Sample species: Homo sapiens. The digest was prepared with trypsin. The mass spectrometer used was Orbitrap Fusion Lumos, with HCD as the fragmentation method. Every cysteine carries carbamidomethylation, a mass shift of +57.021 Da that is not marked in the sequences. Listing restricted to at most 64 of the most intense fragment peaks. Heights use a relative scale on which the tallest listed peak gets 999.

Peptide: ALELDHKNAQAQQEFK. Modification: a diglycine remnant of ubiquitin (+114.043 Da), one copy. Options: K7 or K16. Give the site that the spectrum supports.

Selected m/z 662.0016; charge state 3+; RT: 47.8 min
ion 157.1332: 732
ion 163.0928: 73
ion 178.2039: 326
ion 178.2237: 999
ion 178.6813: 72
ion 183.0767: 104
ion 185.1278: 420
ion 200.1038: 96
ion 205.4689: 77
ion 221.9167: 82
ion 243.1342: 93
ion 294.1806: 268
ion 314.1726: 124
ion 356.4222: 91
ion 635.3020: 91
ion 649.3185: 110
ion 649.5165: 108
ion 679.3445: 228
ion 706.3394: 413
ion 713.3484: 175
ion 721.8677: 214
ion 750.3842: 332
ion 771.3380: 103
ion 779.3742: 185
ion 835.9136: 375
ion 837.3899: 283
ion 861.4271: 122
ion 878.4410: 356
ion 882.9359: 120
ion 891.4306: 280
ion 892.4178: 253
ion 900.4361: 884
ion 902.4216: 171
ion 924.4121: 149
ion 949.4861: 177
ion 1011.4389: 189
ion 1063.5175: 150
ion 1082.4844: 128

The modification is located at K7, i.e. ALELDHK[GG]NAQAQQEFK. What is seen for y2 at 294.1806, y6 at 750.3842 and y7 at 878.4410 fits K7 and does not fit K16.

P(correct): 0.99
Annotated peaks: 294.1806 [y2]; 750.3842 [y6]; 878.4410 [y7]; 949.4861 [y8]; 1063.5175 [y9]; 721.8677 [y11(2+)]; 779.3742 [y12(2+)]; 835.9136 [y13(2+)]; 900.4361 [y14(2+)]; 185.1278 [b2]; 314.1726 [b3]; 679.3445 [b6]; 861.4271 [y7-17]; 713.3484 [y11-17(2+)]; 891.4306 [y14-18(2+)]; 837.3899 [b14-17(2+)]; 157.1332 [a2]; 200.1038 [internal-AQ]; 243.1342 [internal-LE]